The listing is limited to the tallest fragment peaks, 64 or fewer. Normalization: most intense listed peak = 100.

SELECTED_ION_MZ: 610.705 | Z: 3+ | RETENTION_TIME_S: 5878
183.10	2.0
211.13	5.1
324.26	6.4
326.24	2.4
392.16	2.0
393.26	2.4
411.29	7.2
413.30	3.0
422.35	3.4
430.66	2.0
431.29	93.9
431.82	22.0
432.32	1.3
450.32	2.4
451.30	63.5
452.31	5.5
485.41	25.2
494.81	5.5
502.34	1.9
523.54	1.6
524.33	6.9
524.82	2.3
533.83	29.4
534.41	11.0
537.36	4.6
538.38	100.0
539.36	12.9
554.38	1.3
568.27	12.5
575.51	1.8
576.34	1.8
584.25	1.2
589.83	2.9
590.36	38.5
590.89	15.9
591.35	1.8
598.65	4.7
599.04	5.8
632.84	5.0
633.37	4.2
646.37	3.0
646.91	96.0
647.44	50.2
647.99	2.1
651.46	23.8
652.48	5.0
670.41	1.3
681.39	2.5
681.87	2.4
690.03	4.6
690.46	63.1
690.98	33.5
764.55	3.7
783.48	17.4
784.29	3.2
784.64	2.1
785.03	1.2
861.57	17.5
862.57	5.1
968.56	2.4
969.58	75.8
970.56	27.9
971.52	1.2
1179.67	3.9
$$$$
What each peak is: [(451.30, "y_1"), (538.38, "y_2"), (651.46, "y_3"), (326.24, "y_3^2"), (764.55, "y_4"), (861.57, "y_5"), (431.29, "y_5^2"), (524.33, "y_6^2"), (670.41, "b_3"), (783.48, "b_4"), (969.58, "b_5"), (485.41, "b_5^2"), (533.83, "b_6^2"), (1179.67, "b_7"), (590.36, "b_7^2"), (646.91, "b_8^2"), (690.46, "b_9^2"), (633.37, "y_3-H2O"), (422.35, "y_5-H2O^2"), (681.39, "b_9-H2O^2"), (452.31, "y_1 iso1"), (539.36, "y_2 iso1"), (784.29, "b_4 iso1"), (862.57, "y_5 iso1"), (970.56, "b_5 iso1")]
Possible sequences:
  [TMTpro]-TTYLWPLISK[TMTpro] (0.99)
Formula: C76[13C]14H142N14[15N]4O21; Theoretical neutral mass: 1829.0948 Da; Matched intensity: 75%; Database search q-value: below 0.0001; Protein match: Putative membrane protein (KY5_4048, A0A291QC33); Observed mass: 1829.093 Da

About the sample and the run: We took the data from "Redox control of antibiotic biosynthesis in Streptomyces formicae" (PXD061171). Species of origin: Streptomyces formicae. Recorded for this sample: material: whole-cell biomass; medium: SFM agar; time: 5 days growth. Proteolysis: trypsin. Acquired on Orbitrap Eclipse with CID. Low-resolution MS/MS; allow 0.5 m/z on fragment masses.